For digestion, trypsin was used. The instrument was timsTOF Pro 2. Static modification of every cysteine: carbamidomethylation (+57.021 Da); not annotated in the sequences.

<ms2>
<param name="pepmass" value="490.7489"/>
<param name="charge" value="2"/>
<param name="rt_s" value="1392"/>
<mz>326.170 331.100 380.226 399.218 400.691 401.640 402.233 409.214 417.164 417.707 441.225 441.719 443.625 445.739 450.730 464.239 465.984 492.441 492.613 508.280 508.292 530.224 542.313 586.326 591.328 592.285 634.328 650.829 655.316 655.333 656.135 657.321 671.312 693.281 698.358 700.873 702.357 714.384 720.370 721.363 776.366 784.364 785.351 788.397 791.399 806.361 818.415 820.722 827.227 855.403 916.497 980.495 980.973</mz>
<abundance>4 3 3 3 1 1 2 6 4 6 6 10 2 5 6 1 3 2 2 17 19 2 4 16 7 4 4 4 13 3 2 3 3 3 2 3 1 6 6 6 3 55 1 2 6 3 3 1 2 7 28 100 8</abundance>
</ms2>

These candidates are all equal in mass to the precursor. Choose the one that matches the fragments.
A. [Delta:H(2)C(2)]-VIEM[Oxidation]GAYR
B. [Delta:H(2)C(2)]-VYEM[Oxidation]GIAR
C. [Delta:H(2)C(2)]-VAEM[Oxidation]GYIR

Answer: C ([Delta:H(2)C(2)]-VAEM[Oxidation]GYIR). Number of matched b and y ions: 3 for A, 2 for B and 8 for C.

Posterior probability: 0.85
Ions assigned: 508.29 = y4; 655.32 = y5; 784.36 = y6; 855.40 = y7; 326.17 = b3; 530.22 = b5; 693.28 = b6; 806.36 = b7; 791.40 = y7-CH4SO